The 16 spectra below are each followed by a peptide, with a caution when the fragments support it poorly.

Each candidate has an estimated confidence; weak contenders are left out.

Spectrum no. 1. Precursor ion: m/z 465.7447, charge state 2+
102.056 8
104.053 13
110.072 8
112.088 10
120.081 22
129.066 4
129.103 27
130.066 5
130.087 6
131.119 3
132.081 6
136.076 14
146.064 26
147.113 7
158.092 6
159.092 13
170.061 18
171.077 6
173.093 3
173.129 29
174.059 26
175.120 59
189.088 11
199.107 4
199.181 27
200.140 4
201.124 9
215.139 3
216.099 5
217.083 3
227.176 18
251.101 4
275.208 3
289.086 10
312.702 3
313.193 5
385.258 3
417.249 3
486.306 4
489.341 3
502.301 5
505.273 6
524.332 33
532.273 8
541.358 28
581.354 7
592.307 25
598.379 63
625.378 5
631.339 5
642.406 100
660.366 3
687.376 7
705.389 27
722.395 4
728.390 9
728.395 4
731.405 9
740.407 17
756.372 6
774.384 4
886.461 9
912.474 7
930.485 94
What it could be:
* (ac)-MDTPLRR (prob. 0.98)
Bonds covered: 4 of 6
Assignments: 104.053 (Imm-M), 112.088 (Imm-R-17), 146.064 (a1), 158.092 (y1-17), 174.059 (b1), 175.120 (y1), 289.086 (b2), 312.702 (y5-18^2+), 313.193 (y5-17^2+), 524.332 (y4-17), 541.358 (y4), 625.378 (y5-17), 642.406 (y5), 740.407 (y6-17), 756.372 (b6), 930.485 (precursor)

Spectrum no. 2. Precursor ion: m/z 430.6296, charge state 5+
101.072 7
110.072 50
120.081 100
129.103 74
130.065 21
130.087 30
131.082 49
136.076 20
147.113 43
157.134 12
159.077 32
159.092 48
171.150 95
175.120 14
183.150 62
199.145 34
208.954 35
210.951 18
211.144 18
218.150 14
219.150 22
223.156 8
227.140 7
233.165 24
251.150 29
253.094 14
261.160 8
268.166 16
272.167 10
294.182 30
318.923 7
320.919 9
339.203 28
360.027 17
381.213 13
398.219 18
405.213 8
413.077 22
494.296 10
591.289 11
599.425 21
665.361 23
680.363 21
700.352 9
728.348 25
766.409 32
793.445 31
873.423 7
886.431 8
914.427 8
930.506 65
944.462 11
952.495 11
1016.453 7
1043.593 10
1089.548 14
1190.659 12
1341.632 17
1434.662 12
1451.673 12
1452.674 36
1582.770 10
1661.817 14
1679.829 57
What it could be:
* TLAM(ox)NATTLDINLSQTLANK (prob. 0.90)
Bonds covered: 5 of 19
Assignments: 101.072 (Imm-Q), 129.103 (y1-18), 130.087 (y1-17), 131.082 (y2^2+), 147.113 (y1), 261.160 (y2), 268.166 (b3-18), 381.213 (y7^2+), 665.361 (y12^2+), 766.409 (y14^2+)

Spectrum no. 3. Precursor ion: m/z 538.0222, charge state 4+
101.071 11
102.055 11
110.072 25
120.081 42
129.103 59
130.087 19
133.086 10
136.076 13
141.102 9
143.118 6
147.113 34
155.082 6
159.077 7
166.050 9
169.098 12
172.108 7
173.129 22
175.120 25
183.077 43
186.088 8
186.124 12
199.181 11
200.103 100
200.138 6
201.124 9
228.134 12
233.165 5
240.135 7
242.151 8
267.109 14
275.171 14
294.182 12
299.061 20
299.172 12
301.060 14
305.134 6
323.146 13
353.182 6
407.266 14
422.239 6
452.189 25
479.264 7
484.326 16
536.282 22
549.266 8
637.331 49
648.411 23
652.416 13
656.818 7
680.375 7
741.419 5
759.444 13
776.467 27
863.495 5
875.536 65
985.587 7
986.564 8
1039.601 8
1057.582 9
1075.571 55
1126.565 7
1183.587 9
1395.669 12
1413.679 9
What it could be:
* GQHEPSKPPPAGETVTGGFGAK (prob. 0.99)
Bonds covered: 13 of 21
Assignments: 101.071 (Imm-Q), 102.055 (Imm-E), 110.072 (Imm-H), 120.081 (Imm-F), 129.103 (y1-18), 130.087 (y1-17), 147.113 (y1), 186.088 (b2), 200.138 (y2-18), 201.124 (y2-17), 240.135 (y5^2+), 275.171 (y3), 305.134 (b3-18), 323.146 (b3), 422.239 (y4), 452.189 (b4), 479.264 (y5), 536.282 (y6), 549.266 (internal PPPAGE), 637.331 (y7), 656.818 (b13^2+), 1126.565 (b11), 1183.587 (b12), 1395.669 (b14-18), 1413.679 (b14)

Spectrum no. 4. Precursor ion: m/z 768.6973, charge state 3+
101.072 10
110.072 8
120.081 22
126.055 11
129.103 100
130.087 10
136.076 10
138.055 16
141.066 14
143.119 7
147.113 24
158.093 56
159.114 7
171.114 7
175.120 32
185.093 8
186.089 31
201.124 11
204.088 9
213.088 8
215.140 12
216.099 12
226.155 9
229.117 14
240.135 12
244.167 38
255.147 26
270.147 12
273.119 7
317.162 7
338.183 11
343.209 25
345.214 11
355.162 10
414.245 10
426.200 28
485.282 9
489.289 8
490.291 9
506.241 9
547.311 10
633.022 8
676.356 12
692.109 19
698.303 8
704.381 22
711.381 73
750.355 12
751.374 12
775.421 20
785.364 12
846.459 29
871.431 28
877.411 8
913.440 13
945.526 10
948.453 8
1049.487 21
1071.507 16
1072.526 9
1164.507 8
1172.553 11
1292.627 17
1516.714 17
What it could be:
* NASM(ox)NTQHGTATEVAVETTTPK (prob. 0.90)
Bonds covered: 10 of 21
Assignments: 101.072 (Imm-Q), 110.072 (Imm-H), 129.103 (y1-18), 130.087 (y1-17), 147.113 (y1), 158.093 (a2), 186.089 (b2), 226.155 (y2-18), 244.167 (y2), 273.119 (b3), 345.214 (y3), 547.311 (y5), 676.356 (y6), 775.421 (y7), 846.459 (y8), 945.526 (y9)

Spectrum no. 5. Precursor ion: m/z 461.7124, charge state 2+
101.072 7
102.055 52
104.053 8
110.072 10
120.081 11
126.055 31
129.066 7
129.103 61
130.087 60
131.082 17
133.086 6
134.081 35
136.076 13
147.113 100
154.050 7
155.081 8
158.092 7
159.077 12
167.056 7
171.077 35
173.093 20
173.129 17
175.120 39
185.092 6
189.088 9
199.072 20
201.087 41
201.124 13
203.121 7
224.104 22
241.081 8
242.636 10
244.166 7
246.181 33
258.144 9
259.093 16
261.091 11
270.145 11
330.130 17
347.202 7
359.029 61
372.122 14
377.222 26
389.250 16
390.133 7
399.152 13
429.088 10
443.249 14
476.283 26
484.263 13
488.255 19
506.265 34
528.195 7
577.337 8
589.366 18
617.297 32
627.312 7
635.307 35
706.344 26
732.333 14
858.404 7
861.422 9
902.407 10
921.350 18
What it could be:
* ESAEEMVK (prob. 0.99)
Bonds covered: 6 of 7
Assignments: 102.055 (a1), 104.053 (Imm-M), 129.103 (y1-18), 130.087 (y1-17), 147.113 (y1), 189.088 (a2), 199.072 (b2-18), 246.181 (y2), 330.130 (internal AEE), 372.122 (internal EEM-18), 377.222 (y3), 390.133 (internal EEM), 399.152 (b4-18), 488.255 (y4-18), 506.265 (y4), 528.195 (b5-18), 617.297 (y5-18), 635.307 (y5), 706.344 (y6)

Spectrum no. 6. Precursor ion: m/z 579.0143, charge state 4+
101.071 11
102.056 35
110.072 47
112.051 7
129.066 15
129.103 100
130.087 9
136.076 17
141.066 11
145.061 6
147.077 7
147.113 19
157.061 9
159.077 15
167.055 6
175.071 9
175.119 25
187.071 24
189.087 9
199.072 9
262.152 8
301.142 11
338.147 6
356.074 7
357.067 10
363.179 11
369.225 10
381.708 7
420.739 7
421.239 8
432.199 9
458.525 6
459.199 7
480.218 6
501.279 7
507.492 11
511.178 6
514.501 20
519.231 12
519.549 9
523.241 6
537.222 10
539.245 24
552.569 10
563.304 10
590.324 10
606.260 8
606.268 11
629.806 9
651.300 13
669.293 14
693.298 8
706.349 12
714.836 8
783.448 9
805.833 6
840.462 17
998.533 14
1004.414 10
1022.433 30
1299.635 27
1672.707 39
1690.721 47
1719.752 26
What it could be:
* HGPASSSSSSEGEDSAGPARPSQK (prob. 0.90)
Bonds covered: 7 of 23
Assignments: 101.071 (Imm-Q), 102.056 (Imm-E), 110.072 (Imm-H), 129.103 (y1-18), 130.087 (y1-17), 147.113 (y1), 363.179 (b4), 420.739 (y8^2+), 432.199 (b5-18), 519.231 (b6-18), 606.260 (b7-18), 693.298 (b8-18), 714.836 (y14^2+), 783.448 (y7), 840.462 (y8), 998.533 (y10), 1299.635 (y13)

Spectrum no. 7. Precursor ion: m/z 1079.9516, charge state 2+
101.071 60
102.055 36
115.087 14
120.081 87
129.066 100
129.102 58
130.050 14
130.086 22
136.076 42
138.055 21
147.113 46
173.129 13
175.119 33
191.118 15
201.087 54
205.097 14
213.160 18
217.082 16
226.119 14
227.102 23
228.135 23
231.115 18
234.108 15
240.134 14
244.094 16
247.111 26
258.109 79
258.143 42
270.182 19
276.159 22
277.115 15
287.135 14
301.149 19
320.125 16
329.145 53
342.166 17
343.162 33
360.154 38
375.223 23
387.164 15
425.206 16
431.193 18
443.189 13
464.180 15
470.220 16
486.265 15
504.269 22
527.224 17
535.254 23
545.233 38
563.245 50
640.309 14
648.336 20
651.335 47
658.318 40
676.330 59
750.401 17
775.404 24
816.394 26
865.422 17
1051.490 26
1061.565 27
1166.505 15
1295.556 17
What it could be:
* GAEAFGDSEEDGEDVFEVEK (prob. 0.99)
Bonds covered: 13 of 19
Assignments: 101.071 (a2), 102.055 (Imm-E), 120.081 (Imm-F), 129.066 (b2), 129.102 (y1-18), 130.086 (y1-17), 147.113 (y1), 258.109 (b3), 258.143 (y2-18), 276.159 (y2), 301.149 (a4), 320.125 (internal FGD), 329.145 (b4), 375.223 (y3), 486.265 (y4-18), 504.269 (y4), 651.335 (y5), 750.401 (y6), 865.422 (y7), 1051.490 (y9), 1166.505 (y10), 1295.556 (y11)

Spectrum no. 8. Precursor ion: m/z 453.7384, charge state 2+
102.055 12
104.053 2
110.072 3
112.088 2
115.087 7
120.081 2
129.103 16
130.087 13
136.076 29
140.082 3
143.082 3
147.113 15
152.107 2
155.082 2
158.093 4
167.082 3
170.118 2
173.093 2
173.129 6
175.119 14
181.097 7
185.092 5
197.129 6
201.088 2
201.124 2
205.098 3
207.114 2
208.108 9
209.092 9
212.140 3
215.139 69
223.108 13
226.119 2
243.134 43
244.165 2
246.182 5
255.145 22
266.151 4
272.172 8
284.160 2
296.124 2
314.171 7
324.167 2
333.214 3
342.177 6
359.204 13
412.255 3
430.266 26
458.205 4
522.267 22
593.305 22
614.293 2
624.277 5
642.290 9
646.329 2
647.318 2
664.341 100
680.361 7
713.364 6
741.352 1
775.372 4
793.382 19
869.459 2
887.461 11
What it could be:
* LEAAYSPR (prob. 0.99)
Bonds covered: 7 of 7
Assignments: 102.055 (Imm-E), 112.088 (Imm-R-17), 115.087 (internal AA-28), 136.076 (Imm-Y), 143.082 (internal AA), 158.093 (y1-17), 167.082 (internal SP-18), 173.093 (internal EA-28), 175.119 (y1), 185.092 (internal SP), 201.088 (internal EA), 215.139 (a2), 243.134 (b2), 255.145 (y2-17), 272.172 (y2), 314.171 (b3), 342.177 (y3-17), 359.204 (y3), 522.267 (y4), 593.305 (y5), 646.329 (y6-18), 647.318 (y6-17), 664.341 (y6), 775.372 (y7-18), 793.382 (y7)

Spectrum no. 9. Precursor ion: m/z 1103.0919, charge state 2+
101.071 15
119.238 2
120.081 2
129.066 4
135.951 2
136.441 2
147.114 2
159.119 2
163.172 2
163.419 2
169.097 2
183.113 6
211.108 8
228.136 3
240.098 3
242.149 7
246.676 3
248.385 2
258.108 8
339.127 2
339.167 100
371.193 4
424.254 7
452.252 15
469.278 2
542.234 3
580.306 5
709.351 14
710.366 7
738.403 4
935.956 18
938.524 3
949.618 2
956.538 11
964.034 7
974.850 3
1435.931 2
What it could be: unidentified

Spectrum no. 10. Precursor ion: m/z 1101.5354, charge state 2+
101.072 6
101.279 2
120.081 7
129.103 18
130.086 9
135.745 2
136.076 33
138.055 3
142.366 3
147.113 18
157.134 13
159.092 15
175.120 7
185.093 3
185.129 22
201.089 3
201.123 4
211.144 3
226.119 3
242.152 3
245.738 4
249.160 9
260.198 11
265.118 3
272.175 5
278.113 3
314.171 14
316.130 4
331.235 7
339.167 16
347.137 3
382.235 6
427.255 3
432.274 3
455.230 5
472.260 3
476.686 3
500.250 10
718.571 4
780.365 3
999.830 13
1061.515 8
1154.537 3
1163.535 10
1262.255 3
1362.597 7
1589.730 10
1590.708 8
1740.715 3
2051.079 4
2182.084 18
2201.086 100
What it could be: not identified

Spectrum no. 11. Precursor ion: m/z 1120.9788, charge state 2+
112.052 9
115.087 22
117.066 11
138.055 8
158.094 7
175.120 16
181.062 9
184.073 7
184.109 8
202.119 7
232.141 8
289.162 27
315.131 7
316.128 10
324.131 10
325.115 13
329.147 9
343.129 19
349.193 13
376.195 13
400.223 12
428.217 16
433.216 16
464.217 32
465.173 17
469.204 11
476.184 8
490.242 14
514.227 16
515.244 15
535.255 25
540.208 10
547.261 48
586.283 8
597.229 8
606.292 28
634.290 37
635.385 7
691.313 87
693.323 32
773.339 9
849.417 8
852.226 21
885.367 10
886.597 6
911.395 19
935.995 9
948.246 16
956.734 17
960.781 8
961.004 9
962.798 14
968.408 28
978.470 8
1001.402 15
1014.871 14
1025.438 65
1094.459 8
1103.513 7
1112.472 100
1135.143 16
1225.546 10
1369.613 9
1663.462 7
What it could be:
* LGGPC[+58.0055]PPSSNSGISATC[+58.0055]YGSGGR (prob. 0.90)
Assignments: 158.094 (y1-17), 175.120 (y1), 232.141 (y2), 289.162 (y3), 376.195 (y4), 433.216 (y5), 968.408 (b10), 1094.459 (b12-18), 1112.472 (b12), 1225.546 (b13)

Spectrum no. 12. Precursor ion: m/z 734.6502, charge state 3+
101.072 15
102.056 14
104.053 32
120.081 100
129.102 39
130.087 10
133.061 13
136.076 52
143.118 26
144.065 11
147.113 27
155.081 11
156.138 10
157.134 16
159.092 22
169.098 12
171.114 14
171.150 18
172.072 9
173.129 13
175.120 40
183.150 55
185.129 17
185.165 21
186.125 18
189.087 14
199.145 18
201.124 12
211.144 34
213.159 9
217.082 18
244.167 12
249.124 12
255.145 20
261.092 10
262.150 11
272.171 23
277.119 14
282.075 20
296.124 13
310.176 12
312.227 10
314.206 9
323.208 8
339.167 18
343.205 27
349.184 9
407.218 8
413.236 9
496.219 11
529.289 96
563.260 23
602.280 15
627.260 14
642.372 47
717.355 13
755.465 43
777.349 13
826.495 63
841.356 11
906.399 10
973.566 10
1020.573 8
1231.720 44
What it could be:
* GLMEEDAEPIFEDVMM(ox)SSR (prob. 0.85)
* GLMEEDAEPIFEDVM(ox)MSSR (prob. 0.05)
Same sequence; the site is what is uncertain.
Bonds covered: 7 of 18
Assignments (first sequence): 102.056 (Imm-E), 104.053 (Imm-M), 120.081 (Imm-F), 143.118 (a2), 171.114 (b2), 175.120 (y1), 262.150 (y2), 349.184 (y3), 496.219 (y4), 563.260 (y5-64), 627.260 (y5), 841.356 (y7), 906.399 (y8-64)

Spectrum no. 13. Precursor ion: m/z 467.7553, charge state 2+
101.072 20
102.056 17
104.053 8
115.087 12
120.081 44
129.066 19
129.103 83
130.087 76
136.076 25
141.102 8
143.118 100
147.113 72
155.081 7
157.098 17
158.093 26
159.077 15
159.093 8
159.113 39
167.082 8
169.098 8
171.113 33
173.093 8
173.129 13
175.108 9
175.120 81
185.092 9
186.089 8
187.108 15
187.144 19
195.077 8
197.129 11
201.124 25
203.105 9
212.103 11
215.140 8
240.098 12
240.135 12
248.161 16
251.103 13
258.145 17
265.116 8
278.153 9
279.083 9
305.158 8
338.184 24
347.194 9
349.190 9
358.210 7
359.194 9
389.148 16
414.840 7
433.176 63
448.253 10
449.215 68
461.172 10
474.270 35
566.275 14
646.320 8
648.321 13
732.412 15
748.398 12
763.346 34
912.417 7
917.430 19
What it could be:
* TTGQVVAMK (prob. 0.85)
* none of these (prob. 0.15)
Bonds covered: 5 of 8
Assignments: 101.072 (Imm-Q), 104.053 (Imm-M), 129.103 (y1-18), 130.087 (y1-17), 147.113 (y1), 175.108 (a2), 185.092 (b2-18), 203.105 (b2), 278.153 (y2), 349.190 (y3), 448.253 (y4), 732.412 (y7)

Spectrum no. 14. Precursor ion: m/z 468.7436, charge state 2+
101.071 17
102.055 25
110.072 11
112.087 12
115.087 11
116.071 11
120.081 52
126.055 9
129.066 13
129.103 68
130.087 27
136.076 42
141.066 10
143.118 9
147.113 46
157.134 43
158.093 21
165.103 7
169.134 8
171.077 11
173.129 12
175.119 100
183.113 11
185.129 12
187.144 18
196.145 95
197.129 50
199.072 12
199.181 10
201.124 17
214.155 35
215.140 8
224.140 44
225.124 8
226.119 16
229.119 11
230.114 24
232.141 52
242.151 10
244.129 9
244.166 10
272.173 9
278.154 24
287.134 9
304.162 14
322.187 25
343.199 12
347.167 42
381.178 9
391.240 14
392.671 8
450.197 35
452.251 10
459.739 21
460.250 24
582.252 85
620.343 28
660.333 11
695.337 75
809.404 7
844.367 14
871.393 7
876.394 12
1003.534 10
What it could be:
* QLIDYER (prob. 0.70)
* none of these (prob. 0.30)
Assignments: 101.071 (a1), 102.055 (Imm-E), 112.087 (Imm-R-17), 136.076 (Imm-Y), 158.093 (y1-17), 175.119 (y1), 214.155 (a2), 224.140 (b2-18), 225.124 (b2-17), 242.151 (b2), 287.134 (y2-17), 304.162 (y2), 450.197 (y3-17), 452.251 (b4-18), 459.739 (precursor-18^2+), 582.252 (y4), 695.337 (y5)

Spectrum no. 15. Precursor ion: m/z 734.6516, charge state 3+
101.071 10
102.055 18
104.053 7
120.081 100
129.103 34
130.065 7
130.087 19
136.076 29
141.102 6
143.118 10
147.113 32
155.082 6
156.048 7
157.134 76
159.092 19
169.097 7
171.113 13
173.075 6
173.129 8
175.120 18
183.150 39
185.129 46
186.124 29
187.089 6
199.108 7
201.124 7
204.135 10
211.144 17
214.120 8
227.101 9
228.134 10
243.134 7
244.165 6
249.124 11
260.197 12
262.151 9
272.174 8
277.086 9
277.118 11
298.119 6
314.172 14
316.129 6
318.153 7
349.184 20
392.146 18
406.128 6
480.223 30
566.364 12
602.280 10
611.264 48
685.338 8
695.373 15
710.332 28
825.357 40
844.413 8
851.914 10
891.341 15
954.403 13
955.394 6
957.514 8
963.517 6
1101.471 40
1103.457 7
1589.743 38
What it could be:
* GLM(ox)EEDAEPIFEDVMMSSR (prob. 0.99)
Bonds covered: 11 of 18
Assignments: 102.055 (Imm-E), 104.053 (Imm-M), 120.081 (Imm-F), 143.118 (a2), 171.113 (b2), 175.120 (y1), 262.151 (y2), 349.184 (y3), 392.146 (internal FED), 406.128 (internal M(ox)EE), 480.223 (y4), 602.280 (internal PIFED), 611.264 (y5), 710.332 (y6), 825.357 (y7), 891.341 (b8), 954.403 (y8), 1101.471 (b10)

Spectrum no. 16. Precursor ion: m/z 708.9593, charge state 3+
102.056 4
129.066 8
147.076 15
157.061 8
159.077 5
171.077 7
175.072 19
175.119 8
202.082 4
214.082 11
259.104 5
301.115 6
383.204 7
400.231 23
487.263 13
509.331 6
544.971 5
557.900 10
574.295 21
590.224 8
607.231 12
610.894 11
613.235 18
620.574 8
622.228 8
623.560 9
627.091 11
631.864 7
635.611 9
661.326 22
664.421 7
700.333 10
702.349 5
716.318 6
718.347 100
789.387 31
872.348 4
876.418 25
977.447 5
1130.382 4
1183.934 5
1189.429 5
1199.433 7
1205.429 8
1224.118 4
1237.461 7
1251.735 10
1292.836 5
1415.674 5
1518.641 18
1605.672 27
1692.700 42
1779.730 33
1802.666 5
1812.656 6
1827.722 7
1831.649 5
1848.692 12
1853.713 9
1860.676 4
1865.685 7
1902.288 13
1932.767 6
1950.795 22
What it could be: not identified

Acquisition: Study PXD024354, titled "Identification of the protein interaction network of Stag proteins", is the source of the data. Taxonomy: Homo sapiens. Proteins were proteolysed with trypsin. Acquired on Q Exactive. The software merged each recognised isotope cluster into one peak at charge 1.